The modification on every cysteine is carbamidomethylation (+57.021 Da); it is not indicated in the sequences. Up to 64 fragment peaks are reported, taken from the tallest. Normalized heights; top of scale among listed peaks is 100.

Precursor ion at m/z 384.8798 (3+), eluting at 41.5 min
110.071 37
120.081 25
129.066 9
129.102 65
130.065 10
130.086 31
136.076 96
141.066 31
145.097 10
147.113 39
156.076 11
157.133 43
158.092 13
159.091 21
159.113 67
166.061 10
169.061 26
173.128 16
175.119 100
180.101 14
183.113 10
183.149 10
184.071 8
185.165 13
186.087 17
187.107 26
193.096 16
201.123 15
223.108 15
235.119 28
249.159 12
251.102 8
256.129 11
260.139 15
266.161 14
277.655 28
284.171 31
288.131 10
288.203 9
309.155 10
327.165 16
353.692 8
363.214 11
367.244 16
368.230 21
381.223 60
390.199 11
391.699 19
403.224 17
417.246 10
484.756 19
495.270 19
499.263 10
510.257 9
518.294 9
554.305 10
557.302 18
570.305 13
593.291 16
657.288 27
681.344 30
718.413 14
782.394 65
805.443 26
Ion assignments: y1 +K = 147.113, y3 +NE = 390.199, y4 +K = 518.294, y6 +SI = 718.413, y7 +S = 805.443, y7++ = 403.224, y8++ +Y = 484.756, y1-H2O = 129.102, y1-NH3 = 130.086, a2 = 157.133, imm Y = 136.076
Rank 1: ALYSSIKNEK (99%)
Mods: none | Precursor error: -0.9 ppm | Share of listed intensity explained: 25% | Bond coverage: 6 of 9 | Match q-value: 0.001 | Precursor neutral mass: 1151.618 Da

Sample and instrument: The sample was obtained from Mus musculus. The sample: genotype: wild type; material: forebrain; extract: integral membrane fraction (carbonate-extracted); time: adult. The peptides result from digestion with trypsin.